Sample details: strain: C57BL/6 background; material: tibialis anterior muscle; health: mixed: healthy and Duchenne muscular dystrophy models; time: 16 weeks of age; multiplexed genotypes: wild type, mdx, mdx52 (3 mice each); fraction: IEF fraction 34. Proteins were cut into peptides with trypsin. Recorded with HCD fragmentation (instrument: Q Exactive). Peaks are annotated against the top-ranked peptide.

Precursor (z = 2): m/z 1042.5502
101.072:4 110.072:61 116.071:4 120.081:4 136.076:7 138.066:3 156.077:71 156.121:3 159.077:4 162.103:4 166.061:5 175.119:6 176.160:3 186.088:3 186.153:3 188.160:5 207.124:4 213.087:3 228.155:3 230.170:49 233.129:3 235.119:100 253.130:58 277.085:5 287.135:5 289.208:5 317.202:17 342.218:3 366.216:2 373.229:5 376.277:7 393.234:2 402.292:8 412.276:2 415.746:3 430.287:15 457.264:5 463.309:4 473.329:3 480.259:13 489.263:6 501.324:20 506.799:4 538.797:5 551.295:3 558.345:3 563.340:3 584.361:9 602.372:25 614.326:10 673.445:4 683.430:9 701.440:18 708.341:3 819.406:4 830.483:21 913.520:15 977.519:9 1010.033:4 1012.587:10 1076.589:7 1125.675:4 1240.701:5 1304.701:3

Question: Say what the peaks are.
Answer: 235.119 is y2-H2O; 156.077 is y1; 110.072 is immonium H; 253.130 is y2; 230.170 is tag ion; 602.372 is b4; 830.483 is b6; 501.324 is b3; 701.440 is b5; 317.202 is b1; 430.287 is b2; 913.520 is b7-CH4SO; 1012.587 is b8-CH4SO; 977.519 is b7; 683.430 is b5-H2O; 584.361 is b4-H2O; 402.292 is a2; 1076.589 is b8; 1240.701 is b10-CH4SO; 289.208 is a1; 287.135 is int. TGQ; 277.085 is int. EM[+15.9949]; 159.077 is int. TG; 673.445 is a5; 1125.675 is b9-CH4SO; 101.072 is immonium Q; 138.066 is y1-H2O; 1304.701 is b10; 186.088 is int. GQ; 473.329 is a3; 551.295 is y5; 412.276 is b2-H2O; 366.216 is y3

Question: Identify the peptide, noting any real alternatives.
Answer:
- [+229.1629]-SIATVEM[+15.9949]VIDGATGQLPH | near certain

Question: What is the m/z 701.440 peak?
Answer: The ion b5 gives the peak at m/z 701.440; it corresponds to the first 5 residues (SIATV), charge 1+.

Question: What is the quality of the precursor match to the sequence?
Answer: The deviation from the calculated m/z of 1042.5484 is +1.7 ppm.